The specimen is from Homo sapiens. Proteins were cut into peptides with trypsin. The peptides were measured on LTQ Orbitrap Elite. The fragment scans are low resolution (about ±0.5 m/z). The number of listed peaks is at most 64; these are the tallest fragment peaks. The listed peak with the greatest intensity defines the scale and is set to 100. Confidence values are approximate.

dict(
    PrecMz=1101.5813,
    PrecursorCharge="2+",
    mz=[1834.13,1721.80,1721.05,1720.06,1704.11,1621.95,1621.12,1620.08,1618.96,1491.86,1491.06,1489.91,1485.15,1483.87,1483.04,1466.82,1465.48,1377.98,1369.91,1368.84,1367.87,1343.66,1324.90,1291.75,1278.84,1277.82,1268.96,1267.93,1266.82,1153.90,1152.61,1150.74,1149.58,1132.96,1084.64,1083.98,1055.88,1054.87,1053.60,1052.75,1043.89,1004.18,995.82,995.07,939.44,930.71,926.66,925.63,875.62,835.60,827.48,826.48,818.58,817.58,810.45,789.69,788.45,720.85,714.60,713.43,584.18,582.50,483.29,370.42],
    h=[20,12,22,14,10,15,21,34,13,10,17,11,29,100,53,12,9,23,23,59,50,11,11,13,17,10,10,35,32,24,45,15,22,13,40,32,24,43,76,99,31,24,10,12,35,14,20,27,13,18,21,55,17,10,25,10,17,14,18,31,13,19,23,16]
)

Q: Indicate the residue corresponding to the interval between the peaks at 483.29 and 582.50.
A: Spacing 99.21 -> valine (V), residue mass 99.07.

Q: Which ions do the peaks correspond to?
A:
| m/z | ion |
|---|---|
| 370.42 | y4 |
| 483.29 | y5 +L |
| 582.50 | y6 +V |
| 713.43 | y7 +M |
| 826.48 | y8 +L |
| 925.63 | y9 +V |
| 1053.60 | y10 +Q |
| 1152.61 | y11 +V |
| 1266.82 | y12 +N |
| 1367.87 | y13 +T |
| 1483.04 | y14 +D |
| 1618.96 | y15 +K[Label:13C(6)15N(2)] |
| 939.44 | y17^2 +EE |
| 584.18 | b5 |
| 835.60 | b7 +K[Label:13C(6)15N(2)]D |
| 1149.58 | b10 +TNV |
| 1277.82 | b11 +Q |
| 1489.91 | b13 +VL |
| 1720.06 | b15 +MV |
| 817.58 | b7-H2O |
| 818.58 | b7-NH3 |
| 714.60 | y7+i |
| 827.48 | y8+i |
| 926.66 | y9+i |
| 1150.74 | b10+i |

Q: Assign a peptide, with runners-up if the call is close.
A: VPEEEK[Label:13C(6)15N(2)]DTNVQVLMVLGAGR[Label:13C(6)15N(4)] (very high)

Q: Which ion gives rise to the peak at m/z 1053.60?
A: m/z 1053.60 = y10; the last 10 residues (QVLMVLGAGR), charge 1+.

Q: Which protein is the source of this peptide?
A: Protein arginine N-methyltransferase 5 (PRMT5, O14744), residues 349 to 368.